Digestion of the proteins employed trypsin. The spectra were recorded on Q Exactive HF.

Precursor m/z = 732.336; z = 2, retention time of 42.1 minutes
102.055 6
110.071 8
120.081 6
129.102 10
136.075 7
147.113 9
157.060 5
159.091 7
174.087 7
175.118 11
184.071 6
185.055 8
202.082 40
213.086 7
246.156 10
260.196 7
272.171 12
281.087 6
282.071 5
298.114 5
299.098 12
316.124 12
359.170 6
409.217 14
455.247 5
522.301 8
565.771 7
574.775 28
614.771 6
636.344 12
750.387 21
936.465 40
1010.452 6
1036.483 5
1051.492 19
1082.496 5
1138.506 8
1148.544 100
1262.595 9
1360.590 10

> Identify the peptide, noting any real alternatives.
1) NSNPDWNNLYAR, 99%

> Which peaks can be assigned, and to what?
y1 175.118
y2 246.156
y3 409.217
y4 522.301
y5 636.344
y6 750.387
y7 936.465
y8 1051.492
y9 1148.544
y9++ 574.775
y10 1262.595
b2 202.082
b3 316.124
y9-H2O++ 565.771
b2-H2O 184.071
b2-NH3 185.055
b3-H2O 298.114
b3-NH3 299.098
a2 174.087
int PD 213.086
imm(Y) 136.075
imm(W) 159.091

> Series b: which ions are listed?
b2 and b3.

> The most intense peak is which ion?
The signal at m/z 1148.544 is annotated y9: the last 9 residues (PDWNNLYAR), charge 1+.

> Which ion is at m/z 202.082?
Assignment for m/z 202.082: b2, i.e. the first 2 residues (NS), charge 1+.